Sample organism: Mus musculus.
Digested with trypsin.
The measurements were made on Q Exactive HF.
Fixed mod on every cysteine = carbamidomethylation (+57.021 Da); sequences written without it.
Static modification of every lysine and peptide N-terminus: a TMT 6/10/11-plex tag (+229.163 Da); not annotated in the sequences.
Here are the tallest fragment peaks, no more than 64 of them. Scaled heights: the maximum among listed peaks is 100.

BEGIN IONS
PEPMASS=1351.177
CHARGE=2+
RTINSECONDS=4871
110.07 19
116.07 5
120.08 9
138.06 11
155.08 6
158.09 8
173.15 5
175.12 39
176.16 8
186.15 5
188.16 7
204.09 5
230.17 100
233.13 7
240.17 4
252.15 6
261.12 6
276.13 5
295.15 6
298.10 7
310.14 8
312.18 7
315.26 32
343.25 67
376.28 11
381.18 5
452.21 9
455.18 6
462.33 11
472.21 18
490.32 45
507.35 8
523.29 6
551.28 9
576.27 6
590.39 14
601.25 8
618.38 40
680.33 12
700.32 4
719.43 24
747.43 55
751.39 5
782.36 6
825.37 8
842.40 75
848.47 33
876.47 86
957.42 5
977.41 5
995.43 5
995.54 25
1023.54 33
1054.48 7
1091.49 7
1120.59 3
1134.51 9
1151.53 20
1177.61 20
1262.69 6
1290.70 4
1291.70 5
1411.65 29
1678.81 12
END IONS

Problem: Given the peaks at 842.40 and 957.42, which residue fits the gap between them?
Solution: The two peaks differ by 115.02; this matches aspartate (D), residue mass 115.03.

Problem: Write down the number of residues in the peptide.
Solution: 21 residues long.

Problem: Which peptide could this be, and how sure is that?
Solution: LFQEEFPGIPYPPDAAVECHR 0.99

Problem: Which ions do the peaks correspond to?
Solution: 110.07: imm(H) | 120.08: imm(F) | 155.08: internal PG | 158.09: y_1-NH3 | 175.12: y_1 | 230.17: tag ion | 233.13: internal PY-CO | 261.12: internal PY | 276.13: internal FQ | 295.15: y_2-NH3 | 298.10: internal CH | 310.14: internal PPD | 312.18: y_2 | 315.26: a_1 | 343.25: b_1 | 381.18: internal PPDA | 452.21: internal PPDAA | 455.18: y_3-NH3 | 462.33: a_2 | 472.21: y_3 | 490.32: b_2 | 551.28: internal PPDAAV | 576.27: y_10^2+ | 590.39: a_3 | 601.25: y_4 | 618.38: b_3 | 700.32: y_5 | 719.43: a_4 | 747.43: b_4 | 825.37: y_7-NH3 | 842.40: y_7 | 848.47: a_5 | 876.47: b_5 | 957.42: y_8 | 995.54: a_6 | 1023.54: b_6 | 1054.48: y_9 | 1120.59: b_7 | 1134.51: y_10-NH3 | 1151.53: y_10 | 1177.61: b_8 | 1262.69: a_9 | 1290.70: b_9 | 1291.70: b_9 isotope | 1411.65: y_12 | 1678.81: y_15

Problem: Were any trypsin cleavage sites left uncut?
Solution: None present.

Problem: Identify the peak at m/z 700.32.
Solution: The m/z 700.32 peak is y_5, meaning the last 5 residues (VECHR), charge 1+.